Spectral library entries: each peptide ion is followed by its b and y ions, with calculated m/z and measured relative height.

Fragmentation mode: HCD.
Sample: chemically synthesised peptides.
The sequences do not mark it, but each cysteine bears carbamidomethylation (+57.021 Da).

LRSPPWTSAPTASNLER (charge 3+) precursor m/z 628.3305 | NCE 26
175.1190 / 47 = y1; 227.6423 / 10 = b4++; 270.1924 / 14 = b2; 276.1686 / 21 = b5++; 304.1616 / 16 = y2; 357.2245 / 7 = b3; 369.2083 / 71 = b6++; 417.2456 / 14 = y3; 419.7321 / 63 = b7++; 444.2327 / 647 = y8++;
463.2481 / 43 = b8++; 479.7513 / 59 = y9++; 498.7667 / 80 = b9++; 531.2885 / 25 = y4; 597.8170 / 14 = b11++; 618.3206 / 93 = y5; 689.3577 / 106 = y6; 737.4093 / 117 = b6; 763.8835 / 9 = y14++; 790.4053 / 109 = y7;
790.4150 / 109 = b15++; 838.4570 / 48 = b7; 887.4581 / 999 = y8; 925.4890 / 54 = b8; 958.4952 / 36 = y9; 996.5261 / 266 = b9; 1045.5272 / 61 = y10; 1146.5750 / 15 = y11

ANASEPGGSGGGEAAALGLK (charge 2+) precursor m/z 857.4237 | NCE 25
147.1128 / 24 = y1; 186.0873 / 66 = b2; 257.1244 / 113 = b3; 317.2183 / 84 = y3; 344.1565 / 48 = b4; 430.3024 / 36 = y4; 473.1991 / 144 = b5; 501.3395 / 28 = y5; 570.2518 / 7 = b6; 572.3766 / 14 = y6;
621.3279 / 641 = y15++; 643.4138 / 22 = y7; 684.2947 / 13 = b8; 685.8492 / 55 = y16++; 729.3652 / 30 = y17++; 764.8837 / 13 = y18++; 771.3268 / 24 = b9; 886.4993 / 28 = y10; 943.5208 / 85 = y11; 1030.5527 / 46 = y12;
1087.5742 / 44 = y13; 1144.5957 / 59 = y14; 1213.5079 / 10 = b15; 1241.6484 / 999 = y15; 1284.5450 / 10 = b16; 1370.6910 / 53 = y16; 1397.6292 / 30 = b17; 1457.7230 / 46 = y17

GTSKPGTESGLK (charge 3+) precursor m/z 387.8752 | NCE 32
147.1128 / 366 = y1; 159.0764 / 228 = b2; 159.1128 / 23 = y3++; 260.1969 / 62 = y2; 317.2183 / 138 = y3; 394.7111 / 351 = y8++; 404.2504 / 329 = y4; 458.7585 / 68 = y9++; 502.2746 / 27 = y10++; 533.2930 / 124 = y5;
634.3406 / 66 = y6; 691.3621 / 195 = y7; 788.4149 / 999 = y8

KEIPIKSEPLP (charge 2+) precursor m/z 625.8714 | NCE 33
116.0706 / 999 = y1; 229.1547 / 195 = y2; 258.1448 / 201 = b2; 326.2074 / 117 = y3; 371.2289 / 751 = b3; 440.7606 / 24 = y8++; 455.2500 / 40 = y4; 463.2713 / 45 = b8++; 468.2816 / 61 = b4; 497.3026 / 65 = y9++;
511.7977 / 179 = b9++; 568.3397 / 178 = b10++; 581.3657 / 153 = b5; 670.3770 / 75 = y6; 709.4607 / 64 = b6; 783.4611 / 48 = y7; 796.4927 / 28 = b7; 880.5139 / 485 = y8; 925.5353 / 187 = b8; 993.5979 / 145 = y9;
1022.5881 / 68 = b9; 1122.6405 / 41 = y10; 1135.6721 / 275 = b10

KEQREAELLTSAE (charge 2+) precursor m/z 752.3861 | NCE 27
148.0604 / 398 = y1; 219.0975 / 574 = y2; 258.1448 / 34 = b2; 306.1296 / 260 = y3; 407.1772 / 412 = y4; 436.2170 / 125 = b7++; 492.7591 / 540 = b8++; 520.2613 / 131 = y5; 549.3011 / 917 = b9++; 599.8250 / 999 = b10++;
633.3454 / 53 = y6; 643.3409 / 724 = b11++; 671.3471 / 52 = b5; 678.8595 / 703 = b12++; 742.3842 / 118 = b6; 871.4268 / 305 = b7; 984.5109 / 502 = b8; 1097.5950 / 682 = b9; 1198.6426 / 202 = b10; 1246.6273 / 83 = y11;
1375.6699 / 96 = y12

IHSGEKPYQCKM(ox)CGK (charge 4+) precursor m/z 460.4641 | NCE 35
147.1128 / 96 = y1; 204.1343 / 165 = y2; 251.1503 / 999 = b2; 338.1823 / 89 = b3; 364.1649 / 263 = y3; 396.5050 / 378 = y9+++; 511.2003 / 259 = y4; 524.2463 / 222 = b5; 530.2354 / 648 = y13+++; 545.7275 / 254 = y8++;
575.9217 / 343 = y14+++; 594.2540 / 738 = y9++; 794.8495 / 162 = y13++; 799.3259 / 126 = y6; 863.3789 / 145 = y14++

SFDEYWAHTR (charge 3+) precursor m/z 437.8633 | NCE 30
175.1190 / 170 = y1; 207.1164 / 999 = y3++; 235.1077 / 100 = b2; 242.6350 / 11 = y4++; 276.1666 / 83 = y2; 335.6746 / 68 = y5++; 413.2256 / 216 = y3; 417.2063 / 114 = y6++; 481.7276 / 30 = y7++; 484.2627 / 443 = y4;
539.2410 / 129 = y8++; 670.3420 / 427 = y5; 833.4053 / 173 = y6; 962.4479 / 14 = y7

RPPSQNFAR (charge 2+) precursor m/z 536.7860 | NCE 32
175.1190 / 524 = y1; 246.1561 / 24 = y2; 254.1611 / 57 = b2; 340.6774 / 54 = b6++; 393.2245 / 23 = y3; 410.2090 / 83 = y7++; 414.2116 / 81 = b7++; 438.2459 / 26 = b4; 449.7301 / 76 = b8++; 458.7354 / 572 = y8++;
507.2674 / 354 = y4; 566.3045 / 64 = b5; 635.3260 / 32 = y5; 680.3475 / 201 = b6; 722.3580 / 58 = y6; 819.4108 / 268 = y7; 827.4158 / 171 = b7; 898.4530 / 337 = b8; 916.4636 / 999 = y8

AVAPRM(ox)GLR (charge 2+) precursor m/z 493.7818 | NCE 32
171.1128 / 999 = b2; 175.1190 / 860 = y1; 242.1499 / 181 = b3; 345.2245 / 162 = y3; 373.2105 / 91 = y6++; 408.7291 / 48 = y7++; 492.2599 / 60 = y4; 495.3038 / 104 = b5; 812.4447 / 116 = b8

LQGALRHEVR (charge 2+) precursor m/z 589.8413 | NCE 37
175.1190 / 699 = y1; 242.1499 / 178 = b2; 274.1874 / 999 = y2; 299.1714 / 69 = b3; 370.2085 / 52 = b4; 403.2299 / 80 = y3; 453.2512 / 59 = b8++; 469.2700 / 66 = y8++; 540.2889 / 164 = y4; 639.3937 / 104 = b6;
776.4526 / 90 = b7; 905.4952 / 618 = b8; 937.5327 / 62 = y8; 1004.5636 / 61 = b9

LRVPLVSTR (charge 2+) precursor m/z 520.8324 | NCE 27
175.1190 / 493 = y1; 270.1924 / 464 = b2; 276.1666 / 56 = y2; 336.7056 / 113 = y6++; 363.1987 / 86 = y3; 369.2609 / 235 = b3; 383.2527 / 24 = b7++; 386.2398 / 73 = y7++; 462.2671 / 45 = y4; 464.2903 / 122 = y8++;
575.3511 / 397 = y5; 579.3977 / 134 = b5; 672.4039 / 999 = y6; 678.4661 / 386 = b6; 765.4981 / 135 = b7; 771.4723 / 795 = y7; 866.5458 / 240 = b8

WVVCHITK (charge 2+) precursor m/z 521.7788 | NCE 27
147.1128 / 77 = y1; 248.1605 / 95 = y2; 286.1550 / 318 = b2; 361.2445 / 33 = y3; 379.2049 / 54 = y6++; 385.2234 / 32 = b3; 428.7391 / 31 = y7++; 498.3035 / 60 = y4; 545.2541 / 6 = b4; 658.3341 / 207 = y5;
682.3130 / 19 = b5; 757.4025 / 999 = y6; 795.3970 / 37 = b6; 856.4709 / 243 = y7; 896.4447 / 33 = b7

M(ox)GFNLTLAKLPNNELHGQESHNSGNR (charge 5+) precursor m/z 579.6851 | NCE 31
175.1190 / 152 = y1; 205.0641 / 102 = b2; 342.6622 / 70 = y6++; 346.1833 / 80 = y3; 352.1326 / 73 = b3; 386.1783 / 235 = y7++; 408.1818 / 124 = y11+++; 433.2154 / 156 = y4; 445.8765 / 42 = y12+++; 543.2396 / 265 = y10++;
547.2583 / 339 = y5; 564.9193 / 52 = y15+++; 597.2702 / 999 = y16+++; 611.7690 / 485 = y11++; 634.9649 / 288 = y17+++; 668.3110 / 165 = y12++; 677.6632 / 120 = y18+++; 680.3073 / 45 = b6; 684.3172 / 97 = y6; 701.3422 / 153 = y19+++;
715.8766 / 121 = b13++; 739.0369 / 73 = y20+++; 771.3492 / 63 = y7; 772.7195 / 161 = y21+++; 789.8538 / 110 = y14++; 793.3913 / 93 = b7; 810.4142 / 53 = y22+++; 846.8753 / 115 = y15++; 864.4284 / 124 = b8; 895.4017 / 542 = y16++;
916.4584 / 52 = y25+++; 951.9437 / 121 = y17++; 1085.4719 / 113 = y10